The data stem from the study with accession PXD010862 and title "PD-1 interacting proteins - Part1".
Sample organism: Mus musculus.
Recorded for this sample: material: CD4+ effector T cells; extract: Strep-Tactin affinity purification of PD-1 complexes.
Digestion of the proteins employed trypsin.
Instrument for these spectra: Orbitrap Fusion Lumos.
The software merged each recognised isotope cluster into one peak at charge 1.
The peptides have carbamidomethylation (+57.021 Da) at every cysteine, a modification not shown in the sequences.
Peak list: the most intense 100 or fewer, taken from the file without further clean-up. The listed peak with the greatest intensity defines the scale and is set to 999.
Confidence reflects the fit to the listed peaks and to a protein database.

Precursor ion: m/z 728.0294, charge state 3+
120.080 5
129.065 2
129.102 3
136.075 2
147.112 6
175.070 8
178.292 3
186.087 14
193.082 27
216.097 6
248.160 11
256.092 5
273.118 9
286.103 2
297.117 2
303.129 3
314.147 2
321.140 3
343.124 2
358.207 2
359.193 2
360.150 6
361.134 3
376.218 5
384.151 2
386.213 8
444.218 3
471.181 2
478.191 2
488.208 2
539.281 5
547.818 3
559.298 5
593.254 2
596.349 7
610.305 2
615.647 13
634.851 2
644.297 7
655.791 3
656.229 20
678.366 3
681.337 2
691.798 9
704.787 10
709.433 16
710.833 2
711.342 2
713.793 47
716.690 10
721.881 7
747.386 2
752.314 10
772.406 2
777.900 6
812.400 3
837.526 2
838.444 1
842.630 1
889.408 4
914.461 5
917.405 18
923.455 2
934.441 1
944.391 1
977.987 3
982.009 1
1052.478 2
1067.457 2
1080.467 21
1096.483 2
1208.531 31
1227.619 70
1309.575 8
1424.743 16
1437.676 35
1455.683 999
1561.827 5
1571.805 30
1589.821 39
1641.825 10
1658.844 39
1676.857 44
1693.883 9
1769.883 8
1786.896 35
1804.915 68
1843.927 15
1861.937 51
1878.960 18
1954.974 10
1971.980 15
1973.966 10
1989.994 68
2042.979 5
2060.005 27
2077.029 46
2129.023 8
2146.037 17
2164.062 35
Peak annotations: {"193.08": "y2 +SS", "321.14": "y3 +Q", "593.25": "y6 +SQG", "386.21": "b3 +QTR", "596.35": "b5 +PI", "709.43": "b6 +L", "837.53": "b7 +K", "547.82": "b9++ +EQ", "634.85": "b11++ +SS", "678.37": "b12++ +S", "721.88": "b13++ +S", "1589.82": "b14 +F", "1676.86": "b15 +S", "1804.92": "b16 +Q", "1861.94": "b17 +G", "1989.99": "b18 +Q", "2077.03": "b19 +S", "175.07": "y2-H2O", "303.13": "y3-H2O", "360.15": "y4-H2O", "361.13": "y4-NH3", "488.21": "y5-H2O", "1424.74": "b13-H2O", "1571.81": "b14-H2O", "1658.84": "b15-H2O", "1786.90": "b16-H2O", "1843.93": "b17-H2O", "1971.98": "b18-H2O", "2060.01": "b19-NH3", "1561.83": "a14", "273.12": "internal SQG", "314.15": "internal QGQ", "120.08": "imm(F)"}
Match: QTRPILKEQSSSSFSQGQSS (strong)
Modifications: none | Molecular formula: C90H148N28O35 | Error: +0.1 ppm | Cleavages seen: 14 of 19 | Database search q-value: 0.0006 | Organism: Homo sapiens